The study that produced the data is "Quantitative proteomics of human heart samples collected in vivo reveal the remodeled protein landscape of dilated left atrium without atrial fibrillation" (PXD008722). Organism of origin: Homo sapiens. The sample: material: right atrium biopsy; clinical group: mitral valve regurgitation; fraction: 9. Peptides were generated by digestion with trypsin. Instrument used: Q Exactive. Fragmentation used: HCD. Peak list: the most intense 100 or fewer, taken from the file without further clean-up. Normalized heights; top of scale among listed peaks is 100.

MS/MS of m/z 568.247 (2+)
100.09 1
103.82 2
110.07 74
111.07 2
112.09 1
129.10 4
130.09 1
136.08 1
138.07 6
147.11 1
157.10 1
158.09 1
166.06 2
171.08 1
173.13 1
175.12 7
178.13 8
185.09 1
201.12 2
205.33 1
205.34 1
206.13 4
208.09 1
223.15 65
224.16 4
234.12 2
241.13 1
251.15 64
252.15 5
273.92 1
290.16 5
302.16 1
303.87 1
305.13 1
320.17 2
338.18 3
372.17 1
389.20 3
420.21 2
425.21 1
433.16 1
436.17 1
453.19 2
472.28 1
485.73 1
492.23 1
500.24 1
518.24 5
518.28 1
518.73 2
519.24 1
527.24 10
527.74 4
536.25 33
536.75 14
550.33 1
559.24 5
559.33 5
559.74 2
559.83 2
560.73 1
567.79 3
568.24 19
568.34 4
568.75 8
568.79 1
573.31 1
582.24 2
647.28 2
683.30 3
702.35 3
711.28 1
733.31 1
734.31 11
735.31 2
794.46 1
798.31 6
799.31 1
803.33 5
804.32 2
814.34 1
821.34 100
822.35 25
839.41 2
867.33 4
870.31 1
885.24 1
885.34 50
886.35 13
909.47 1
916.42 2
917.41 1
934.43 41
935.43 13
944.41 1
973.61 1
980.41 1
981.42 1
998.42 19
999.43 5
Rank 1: HLSSEEMM(+15.99)R
P(correct): 90%
Could also be: HLSSEEM(+15.99)MR (10%)
Positional isomers that this scan does not fully resolve.
Formula: C44H74N14O17S2
Monoisotopic mass: 1134.4798 Da
Matched intensity: 83%
Backbone bonds with an ion: 8 of 8
Stretches of unproven order: none
What each peak is (best match): 110.07 is Imm-H; 111.07 is Imm-H M+1; 112.09 is Imm-R-NH3; 158.09 is y1-NH3; 173.13 is int LS-CO; 175.12 is y1; 201.12 is int LS; 223.15 is a2; 224.16 is a2 M+1; 251.15 is b2; 252.15 is b2 M+1; 305.13 is y2-NH3; 320.17 is b3-H2O; 338.18 is b3; 389.20 is y3-CH4SO; 425.21 is b4; 433.16 is int SSEE; 436.17 is y3-NH3; 453.19 is y3; 518.24 is y4-CH4SO; 536.25 is b5-H2O; 559.24 is parent-H2O²⁺; 559.74 is parent-H2O²⁺ M+1; 568.24 is parent²⁺; 568.75 is parent²⁺ M+1; 582.24 is y4; 647.28 is y5-CH4SO; 683.30 is b6; 711.28 is y5; 734.31 is y6-CH4SO; 735.31 is y6-CH4SO M+1; 798.31 is y6; 799.31 is y6 M+1; 814.34 is b7; 821.34 is y7-CH4SO; 822.35 is y7-CH4SO M+1; 867.33 is y7-H2O; 885.34 is y7; 886.35 is y7 M+1; 934.43 is y8-CH4SO; 935.43 is y8-CH4SO M+1; 980.41 is y8-H2O; 981.42 is y8-H2O M+1; 998.42 is y8; 999.43 is y8 M+1